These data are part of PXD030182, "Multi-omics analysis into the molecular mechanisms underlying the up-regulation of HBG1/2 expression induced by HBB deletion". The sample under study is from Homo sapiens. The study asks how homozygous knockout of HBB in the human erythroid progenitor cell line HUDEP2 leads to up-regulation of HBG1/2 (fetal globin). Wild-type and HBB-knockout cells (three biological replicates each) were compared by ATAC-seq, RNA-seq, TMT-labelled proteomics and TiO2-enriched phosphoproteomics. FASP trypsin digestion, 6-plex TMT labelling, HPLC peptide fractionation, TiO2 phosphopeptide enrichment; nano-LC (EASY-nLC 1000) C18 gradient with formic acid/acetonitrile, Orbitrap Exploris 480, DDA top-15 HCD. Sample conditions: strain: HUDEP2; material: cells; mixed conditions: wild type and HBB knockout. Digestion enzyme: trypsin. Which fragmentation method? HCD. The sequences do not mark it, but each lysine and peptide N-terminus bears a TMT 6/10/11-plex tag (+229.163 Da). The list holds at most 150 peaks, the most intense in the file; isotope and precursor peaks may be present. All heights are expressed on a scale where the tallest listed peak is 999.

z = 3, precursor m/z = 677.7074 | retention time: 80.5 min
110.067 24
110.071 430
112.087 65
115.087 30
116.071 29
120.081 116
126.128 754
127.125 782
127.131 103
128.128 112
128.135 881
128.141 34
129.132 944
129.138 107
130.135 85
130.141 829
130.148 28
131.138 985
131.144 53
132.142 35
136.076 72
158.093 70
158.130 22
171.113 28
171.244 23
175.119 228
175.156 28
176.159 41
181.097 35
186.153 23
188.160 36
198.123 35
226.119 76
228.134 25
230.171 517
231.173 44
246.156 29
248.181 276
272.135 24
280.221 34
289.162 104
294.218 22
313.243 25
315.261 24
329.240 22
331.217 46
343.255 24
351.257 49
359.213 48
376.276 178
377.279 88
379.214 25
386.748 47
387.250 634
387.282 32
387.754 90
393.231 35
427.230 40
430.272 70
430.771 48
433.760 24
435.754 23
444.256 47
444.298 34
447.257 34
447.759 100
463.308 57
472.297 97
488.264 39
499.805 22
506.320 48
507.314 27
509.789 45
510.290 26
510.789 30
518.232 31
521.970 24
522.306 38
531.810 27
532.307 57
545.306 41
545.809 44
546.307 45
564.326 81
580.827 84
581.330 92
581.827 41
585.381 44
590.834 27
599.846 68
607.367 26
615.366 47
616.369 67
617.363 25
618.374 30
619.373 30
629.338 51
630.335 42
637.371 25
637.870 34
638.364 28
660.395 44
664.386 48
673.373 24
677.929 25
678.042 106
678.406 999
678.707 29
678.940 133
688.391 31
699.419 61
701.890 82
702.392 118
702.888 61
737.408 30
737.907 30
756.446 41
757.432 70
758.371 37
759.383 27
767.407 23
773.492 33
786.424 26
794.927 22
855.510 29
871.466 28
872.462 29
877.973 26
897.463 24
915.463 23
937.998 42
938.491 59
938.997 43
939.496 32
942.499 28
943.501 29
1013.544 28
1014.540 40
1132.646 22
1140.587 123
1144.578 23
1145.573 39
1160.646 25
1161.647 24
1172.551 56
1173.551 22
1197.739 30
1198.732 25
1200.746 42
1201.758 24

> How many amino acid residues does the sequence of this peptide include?
16 residues long.

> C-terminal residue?
Arginine, written R.

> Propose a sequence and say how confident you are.
YRPQIMAALEANPTAR
Conf.: confident, 99%

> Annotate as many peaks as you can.
175.119 y1, 246.156 y2, 444.256 y4, 629.338 y6, 758.371 y7, 871.466 y8, 942.499 y9, 1013.544 y10, 1144.578 y11, 393.231 b1, 509.789 b6++, 545.306 b7++, 1160.646 b8, 580.827 b8++, 637.371 b9++, 701.890 b10++, 737.408 b11++, 158.093 y1-NH3, 427.230 y4-NH3, 532.307 b2-NH3, 379.214 b4-NH3++, 435.754 b5-NH3++, 1132.646 a8, 112.087 imm(R-NH3), 136.076 imm(Y), 230.171 cleaved tag, 126.128 reporter ion, 127.125 reporter ion, 127.131 reporter ion, 128.128 reporter ion, 128.135 reporter ion, 128.141 reporter ion, 129.132 reporter ion, 129.138 reporter ion, 130.135 reporter ion, 130.141 reporter ion, 130.148 reporter ion, 131.138 reporter ion, 131.144 reporter ion, 132.142 reporter ion 13C, 231.173 cleaved tag 13C, 510.290 b6++ 13C, 510.789 b6++ 13C2, 545.809 b7++ 13C, 546.307 b7++ 13C2, 581.330 b8++ 13C, 581.827 b8++ 13C2, 630.335 y6 13C, 637.870 b9++ 13C, 702.392 b10++ 13C, 702.888 b10++ 13C2, 737.907 b11++ 13C, 943.501 y9 13C, 1161.647 b8 13C

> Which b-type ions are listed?
b1, b6, b7, b8, b9, b10 and b11.